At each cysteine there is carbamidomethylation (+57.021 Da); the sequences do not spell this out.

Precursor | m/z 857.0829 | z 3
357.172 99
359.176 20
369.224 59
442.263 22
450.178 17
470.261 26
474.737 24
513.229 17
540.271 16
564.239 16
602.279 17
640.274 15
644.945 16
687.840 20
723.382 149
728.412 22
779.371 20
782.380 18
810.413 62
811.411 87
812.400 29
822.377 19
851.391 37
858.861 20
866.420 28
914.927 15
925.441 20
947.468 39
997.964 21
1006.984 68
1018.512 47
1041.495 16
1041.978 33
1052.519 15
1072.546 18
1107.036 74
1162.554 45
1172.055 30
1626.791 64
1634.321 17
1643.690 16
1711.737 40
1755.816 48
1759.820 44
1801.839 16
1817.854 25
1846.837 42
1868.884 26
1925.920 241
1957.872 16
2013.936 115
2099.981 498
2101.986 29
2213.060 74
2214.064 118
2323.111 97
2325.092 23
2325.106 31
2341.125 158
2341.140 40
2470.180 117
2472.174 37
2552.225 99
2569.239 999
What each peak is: b3 = 357.17; y3 = 369.22; b4 = 470.26; b5-NH3 = 540.27; y12 2+ = 687.84; y6 = 723.38; y7 = 810.41; precursor-NH3 3+ = 851.39; b17-H2O 2+ = 914.93; y8 = 947.47; y18-H2O 2+ = 997.96; y18 2+ = 1006.98; y9 = 1018.51; y19-H2O 2+ = 1041.50; y19-NH3 2+ = 1041.98; y20 2+ = 1107.04; y21-NH3 2+ = 1162.55; y14 = 1626.79; y15 = 1755.82; b16 = 1759.82; b17 = 1846.84; y16 = 1868.88; y17 = 1925.92; y19 = 2099.98; y20 = 2213.06; y20 13C = 2214.06; y21-H2O = 2323.11; y21 = 2341.13; y22 = 2470.18; precursor = 2569.24
ID: VEQLSSGLEHDNLEAHSPEQPPR [confident, 99%]
Mods: none; Molecular formula: C108H169N33O40; Calculated mass: 2568.2205 Da; Precursor error: +2.5 ppm; Backbone bonds with an ion: 15 of 22; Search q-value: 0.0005; From protein: Pyridoxal-dependent decarboxylase domain-containing protein 1 (Pdxdc1, Q99K01); Protein's organism: Mus musculus

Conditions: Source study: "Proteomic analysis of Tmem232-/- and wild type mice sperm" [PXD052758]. The specimen is from Mus musculus. Experimental condition: material: sperm from caudal epididymis; time: 8 weeks old; multiplexed genotypes: Tmem232 knockout and wild type. Proteins were digested with trypsin. Instrument for these spectra: timsTOF Pro. Multiply charged fragments may be listed at their singly charged m/z, since the data were charge-deconvoluted.